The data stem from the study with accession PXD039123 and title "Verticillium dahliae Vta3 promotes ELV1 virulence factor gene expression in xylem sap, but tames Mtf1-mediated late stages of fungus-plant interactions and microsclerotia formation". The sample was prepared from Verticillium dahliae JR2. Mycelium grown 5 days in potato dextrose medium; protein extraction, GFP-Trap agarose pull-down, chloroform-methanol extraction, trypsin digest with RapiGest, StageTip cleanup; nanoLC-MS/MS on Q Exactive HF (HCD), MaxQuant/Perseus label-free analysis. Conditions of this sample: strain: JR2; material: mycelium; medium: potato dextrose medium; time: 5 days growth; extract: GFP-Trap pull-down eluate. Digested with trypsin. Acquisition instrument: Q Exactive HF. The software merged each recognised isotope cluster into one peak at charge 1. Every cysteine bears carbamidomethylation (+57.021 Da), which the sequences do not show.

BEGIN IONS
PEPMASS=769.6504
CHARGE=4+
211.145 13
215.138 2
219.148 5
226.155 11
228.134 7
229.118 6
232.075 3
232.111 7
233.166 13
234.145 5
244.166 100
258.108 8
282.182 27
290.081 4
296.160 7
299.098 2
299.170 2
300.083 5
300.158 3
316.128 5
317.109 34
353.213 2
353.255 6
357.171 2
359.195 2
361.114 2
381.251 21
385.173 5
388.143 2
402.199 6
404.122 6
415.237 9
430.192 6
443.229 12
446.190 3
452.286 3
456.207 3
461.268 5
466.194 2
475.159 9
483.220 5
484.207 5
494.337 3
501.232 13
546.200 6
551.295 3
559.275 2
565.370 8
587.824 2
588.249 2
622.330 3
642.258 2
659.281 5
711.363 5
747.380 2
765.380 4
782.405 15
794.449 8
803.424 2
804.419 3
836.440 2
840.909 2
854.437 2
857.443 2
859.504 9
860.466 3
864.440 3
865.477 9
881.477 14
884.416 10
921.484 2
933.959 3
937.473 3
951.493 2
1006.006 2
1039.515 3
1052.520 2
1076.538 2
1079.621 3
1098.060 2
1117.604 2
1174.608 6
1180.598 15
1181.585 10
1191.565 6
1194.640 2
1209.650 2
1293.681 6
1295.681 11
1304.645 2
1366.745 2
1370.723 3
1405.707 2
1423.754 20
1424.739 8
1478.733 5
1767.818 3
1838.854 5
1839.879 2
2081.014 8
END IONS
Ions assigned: 244.17 y(2) +PK, 359.20 y(3) +D, 794.45 y(7), 865.48 y(8) +A, 1079.62 y(10) +TL, 1194.64 y(11) +D, 1295.68 y(12) +T, 1366.75 y(13) +A, 1423.75 y(14) +G, 1006.01 y(19)++, 1098.06 y(21)++ +IA, 317.11 b(3) +SND, 430.19 b(4) +L, 501.23 b(5) +A, 711.36 b(7) +PI, 782.41 b(8) +A, 881.48 b(9) +V, 226.16 y(2)-H2O, 1174.61 y(23)-NH3++, 299.10 b(3)-H2O, 300.08 b(3)-NH3, 483.22 b(5)-H2O, 484.21 b(5)-NH3, 864.44 b(9)-NH3, 2081.01 b(21)-NH3, 402.20 a(4), 765.38 parent-NH3++++, 211.15 int PI, 215.14 int TL, 229.12 int DL, 232.08 int AC, 282.18 int LAP, 290.08 int CE, 299.17 int NAI, 300.16 int DLA, 381.25 int PIAV, 404.12 int CEN, 475.16 int ACEN, 494.34 int PIAVI, 565.37 int PIAVIA
Possible peptides:
- SNDLAPIAVIACENAIGATDTLAGHIKDPK	0.99
Formula: C132H219N37O45S
Precursor mass error: +0.6 ppm
Share of listed intensity explained: 61%
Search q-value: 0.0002